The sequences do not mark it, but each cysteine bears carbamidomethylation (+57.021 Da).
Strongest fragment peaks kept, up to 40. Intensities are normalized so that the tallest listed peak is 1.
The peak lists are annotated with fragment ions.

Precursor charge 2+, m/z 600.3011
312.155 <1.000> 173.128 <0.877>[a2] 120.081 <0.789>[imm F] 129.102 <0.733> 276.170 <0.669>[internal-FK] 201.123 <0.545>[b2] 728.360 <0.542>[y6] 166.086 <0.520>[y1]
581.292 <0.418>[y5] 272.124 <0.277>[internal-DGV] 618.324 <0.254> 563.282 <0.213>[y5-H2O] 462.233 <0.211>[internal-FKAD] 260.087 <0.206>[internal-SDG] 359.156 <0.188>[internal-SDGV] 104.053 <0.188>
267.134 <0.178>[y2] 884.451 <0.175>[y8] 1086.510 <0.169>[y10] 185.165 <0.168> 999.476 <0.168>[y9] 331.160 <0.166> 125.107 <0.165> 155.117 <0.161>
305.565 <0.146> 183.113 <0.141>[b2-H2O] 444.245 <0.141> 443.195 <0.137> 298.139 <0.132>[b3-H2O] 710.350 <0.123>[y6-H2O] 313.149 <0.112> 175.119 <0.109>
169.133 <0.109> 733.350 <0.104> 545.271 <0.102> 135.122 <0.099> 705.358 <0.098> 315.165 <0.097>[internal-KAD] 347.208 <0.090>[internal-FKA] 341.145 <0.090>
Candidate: LSDGVFKADTF, 0.99
Mods: none
Molecular formula: C55H82N12O18
Monoisotopic mass: 1198.5870 Da
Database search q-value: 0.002
Organism: Mus musculus
Stretches of unproven order: G4-V5, K7-D9

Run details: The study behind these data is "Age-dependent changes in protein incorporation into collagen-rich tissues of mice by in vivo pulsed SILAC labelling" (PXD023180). Taxonomy: Mus musculus. Proteolytic enzyme: trypsin. The method of fragmentation was HCD.